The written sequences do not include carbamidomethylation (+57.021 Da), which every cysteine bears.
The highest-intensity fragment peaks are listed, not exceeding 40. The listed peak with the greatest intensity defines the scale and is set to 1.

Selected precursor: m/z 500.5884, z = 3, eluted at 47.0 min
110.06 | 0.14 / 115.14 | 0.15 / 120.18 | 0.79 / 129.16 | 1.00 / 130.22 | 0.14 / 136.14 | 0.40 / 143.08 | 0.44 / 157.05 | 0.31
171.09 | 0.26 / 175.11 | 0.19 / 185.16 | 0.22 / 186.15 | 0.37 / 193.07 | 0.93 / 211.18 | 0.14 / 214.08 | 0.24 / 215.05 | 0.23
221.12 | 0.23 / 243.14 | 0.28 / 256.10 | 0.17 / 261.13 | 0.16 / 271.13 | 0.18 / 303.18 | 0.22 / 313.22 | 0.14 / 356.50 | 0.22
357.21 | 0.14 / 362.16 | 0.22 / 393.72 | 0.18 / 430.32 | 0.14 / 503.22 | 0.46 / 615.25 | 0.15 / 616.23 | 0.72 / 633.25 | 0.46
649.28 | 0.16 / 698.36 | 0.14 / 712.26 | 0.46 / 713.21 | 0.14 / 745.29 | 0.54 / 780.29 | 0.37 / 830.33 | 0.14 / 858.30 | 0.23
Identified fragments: 186.15 -> y3++ +SHK, 615.25 -> y5 +ED, 712.26 -> y6 +P, 430.32 -> y7++ +F, 157.05 -> b2 +GV, 271.13 -> b3 +N, 243.14 -> a3, 129.16 -> a2 or y1-H2O, 110.06 -> immonium H, 120.18 -> immonium F, 713.21 -> y6 isotope
Proposed sequence: GVNVVATFPEDSHK
Match confidence: almost certain
Modified residues: none | Chemical formula: C66H102N18O22

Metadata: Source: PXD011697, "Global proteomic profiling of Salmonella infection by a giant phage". Sample source (organism): Salmonella phage SPN3US. Conditions of this sample: material: cells; medium: M9CA medium with glucose. The sample was digested using trypsin. For these measurements the instrument was Orbitrap Fusion Lumos. Fragment tolerance: 0.5 m/z.